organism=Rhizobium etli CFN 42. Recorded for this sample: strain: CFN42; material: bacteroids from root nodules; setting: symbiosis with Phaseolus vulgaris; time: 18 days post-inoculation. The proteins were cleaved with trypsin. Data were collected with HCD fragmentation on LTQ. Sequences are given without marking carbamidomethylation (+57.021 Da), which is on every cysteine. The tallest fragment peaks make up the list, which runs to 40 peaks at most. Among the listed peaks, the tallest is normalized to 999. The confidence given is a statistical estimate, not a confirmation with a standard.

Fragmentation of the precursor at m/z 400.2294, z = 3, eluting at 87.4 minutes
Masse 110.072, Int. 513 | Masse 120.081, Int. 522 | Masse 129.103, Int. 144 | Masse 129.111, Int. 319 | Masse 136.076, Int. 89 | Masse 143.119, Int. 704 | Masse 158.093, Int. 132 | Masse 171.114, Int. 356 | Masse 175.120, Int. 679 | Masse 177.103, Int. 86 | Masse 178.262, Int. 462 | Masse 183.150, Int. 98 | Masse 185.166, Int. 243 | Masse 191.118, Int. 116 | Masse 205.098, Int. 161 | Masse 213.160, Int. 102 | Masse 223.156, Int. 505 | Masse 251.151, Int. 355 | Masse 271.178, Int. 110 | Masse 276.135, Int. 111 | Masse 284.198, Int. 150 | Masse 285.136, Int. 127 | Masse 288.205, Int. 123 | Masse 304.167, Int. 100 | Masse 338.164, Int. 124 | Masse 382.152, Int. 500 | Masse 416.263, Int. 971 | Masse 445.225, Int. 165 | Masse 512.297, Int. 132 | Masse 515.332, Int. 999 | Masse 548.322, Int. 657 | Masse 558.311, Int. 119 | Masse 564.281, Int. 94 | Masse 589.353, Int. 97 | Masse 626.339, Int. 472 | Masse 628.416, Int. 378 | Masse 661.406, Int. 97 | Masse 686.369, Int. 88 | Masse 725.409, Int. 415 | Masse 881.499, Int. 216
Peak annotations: imm H = 110.072; imm F = 120.081; a2+ = 143.119; y1-NH3+ = 158.093; b2+ = 171.114; y1+ = 175.120; int(AFG) = 276.135; int(FGV) = 304.167; y4+ = 512.297; y5+ = 626.339; y6+ = 725.409; y8+ = 881.499
Candidates, best first:
  VAFGVVNLSHR - 99%
Modified residues: none
Theoretical neutral mass: 1197.6618 Da
Intensity explained: 37%
Taxon: Rhizobium etli
Observed mass: 1197.666 Da
Order not fixed by the main ion series: V1-A2, G4-V5, L8-H10